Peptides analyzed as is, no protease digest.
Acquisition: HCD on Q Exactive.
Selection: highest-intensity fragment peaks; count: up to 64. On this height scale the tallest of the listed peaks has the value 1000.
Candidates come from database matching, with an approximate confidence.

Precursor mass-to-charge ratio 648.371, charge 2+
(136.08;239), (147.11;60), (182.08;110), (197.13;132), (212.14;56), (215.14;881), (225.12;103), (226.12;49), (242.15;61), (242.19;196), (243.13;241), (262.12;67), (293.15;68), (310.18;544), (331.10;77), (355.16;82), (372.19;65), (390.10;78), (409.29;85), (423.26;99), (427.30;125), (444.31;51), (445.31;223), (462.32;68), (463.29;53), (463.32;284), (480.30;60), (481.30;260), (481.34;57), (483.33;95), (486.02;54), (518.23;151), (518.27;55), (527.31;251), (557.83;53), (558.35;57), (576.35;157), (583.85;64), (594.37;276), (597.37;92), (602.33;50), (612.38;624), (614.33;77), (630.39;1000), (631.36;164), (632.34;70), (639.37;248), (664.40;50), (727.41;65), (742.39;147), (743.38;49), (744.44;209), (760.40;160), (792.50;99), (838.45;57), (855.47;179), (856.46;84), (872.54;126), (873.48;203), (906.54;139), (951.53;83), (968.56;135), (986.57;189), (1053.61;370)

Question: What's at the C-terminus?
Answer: Y = tyrosine.

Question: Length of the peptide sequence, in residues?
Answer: 10 residues long.

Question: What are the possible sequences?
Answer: EIFNKQILKY (high)

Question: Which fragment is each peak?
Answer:
182.08  y1
310.18  y2
423.26  y3
664.40  y5
792.50  y6
906.54  y7
1053.61  y8
527.31  y8^2+
583.85  y9^2+
243.13  b2
632.34  b5
760.40  b6
873.48  b7
986.57  b8
557.83  b9^2+
293.15  y2-NH3
225.12  b2-H2O
372.19  b3-H2O
614.33  b5-H2O
742.39  b6-H2O
743.38  b6-NH3
855.47  b7-H2O
856.46  b7-NH3
968.56  b8-H2O
215.14  a2
639.37  precursor-H2O^2+
242.15  QI internal
242.19  LK internal
262.12  FN internal
483.33  KQIL internal
518.27  FNKQ internal
136.08  imm. Y

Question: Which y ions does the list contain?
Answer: y1, y2, y3, y5, y6, y7, y8 and y9.